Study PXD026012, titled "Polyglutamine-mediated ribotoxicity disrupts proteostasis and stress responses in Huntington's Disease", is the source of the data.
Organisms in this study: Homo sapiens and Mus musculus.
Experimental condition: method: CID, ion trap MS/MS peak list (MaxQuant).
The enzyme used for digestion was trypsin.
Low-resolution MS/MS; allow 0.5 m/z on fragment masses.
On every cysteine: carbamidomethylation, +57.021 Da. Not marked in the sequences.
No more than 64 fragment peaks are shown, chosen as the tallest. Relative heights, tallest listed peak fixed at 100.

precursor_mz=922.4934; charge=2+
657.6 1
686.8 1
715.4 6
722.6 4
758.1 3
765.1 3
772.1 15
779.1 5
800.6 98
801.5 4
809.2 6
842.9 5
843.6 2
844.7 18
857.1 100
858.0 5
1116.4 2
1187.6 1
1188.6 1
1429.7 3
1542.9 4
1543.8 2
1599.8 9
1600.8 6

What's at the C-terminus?
Leucine or isoleucine, written L/I.

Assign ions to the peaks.
657.6,y6
809.2,y15 2+
844.7,y16 2+
1116.4,b10
1187.6,b11
1429.7,b13
715.4,b13 2+
1542.9,b14
772.1,b14 2+
1599.8,b15
800.6,b15 2+
857.1,b16 2+
1188.6,b11 isotope
1543.8,b14 isotope
1600.8,b15 isotope

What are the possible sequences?
1) (+43.01)-LAPDYDALDVANKIGII	85%

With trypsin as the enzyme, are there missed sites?
Number missed: 1, directly after K13.

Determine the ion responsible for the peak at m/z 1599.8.
The peak at m/z 1599.8 is assigned to b15, which represents the first 15 residues (LAPDYDALDVANKIG), charge 1+.

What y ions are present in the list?
y6, y15 and y16.

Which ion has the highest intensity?
The m/z 857.1 peak is b16 2+, meaning the first 16 residues (LAPDYDALDVANKIGI), charge 2+.